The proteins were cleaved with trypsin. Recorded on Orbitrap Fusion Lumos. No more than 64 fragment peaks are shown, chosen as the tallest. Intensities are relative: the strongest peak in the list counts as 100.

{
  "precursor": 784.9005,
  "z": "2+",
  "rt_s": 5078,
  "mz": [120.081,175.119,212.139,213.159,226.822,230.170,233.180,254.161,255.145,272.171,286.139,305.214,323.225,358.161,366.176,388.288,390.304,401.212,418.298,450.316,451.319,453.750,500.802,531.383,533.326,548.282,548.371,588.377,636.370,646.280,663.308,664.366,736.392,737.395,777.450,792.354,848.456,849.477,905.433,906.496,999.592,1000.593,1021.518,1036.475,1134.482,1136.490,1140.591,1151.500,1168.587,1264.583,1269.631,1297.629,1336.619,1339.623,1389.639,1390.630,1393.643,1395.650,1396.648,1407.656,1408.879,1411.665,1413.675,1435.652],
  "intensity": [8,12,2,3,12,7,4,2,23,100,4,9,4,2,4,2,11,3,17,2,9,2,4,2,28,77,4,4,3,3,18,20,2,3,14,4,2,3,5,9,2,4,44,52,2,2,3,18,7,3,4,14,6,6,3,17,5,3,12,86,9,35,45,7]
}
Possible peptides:
1. [TMTpro]-IDMLEDFEPR 0.99
Mods: a TMTpro tag on the N-terminus
Precursor error: -0.8 ppm
Order not fixed by the main ion series: none
Interpreted peaks: immonium F at 120.081, y1 at 175.119, y2-H2O at 254.161, y2-NH3 at 255.145, y2 at 272.171, tag ion at 305.214, internal LED at 358.161, a1 at 390.304, y3 at 401.212, b1 at 418.298, b2 at 533.326, y4 at 548.282, a3 at 636.370, y5-NH3 at 646.280, y5 at 663.308, b3 at 664.366, b4 at 777.450, y6 at 792.354, y7 at 905.433, b5 at 906.496, b6 at 1021.518, y8 at 1036.475, y9-NH3 at 1134.482, a7 at 1140.591, y9 at 1151.500, b7 at 1168.587, a8 at 1269.631, b8 at 1297.629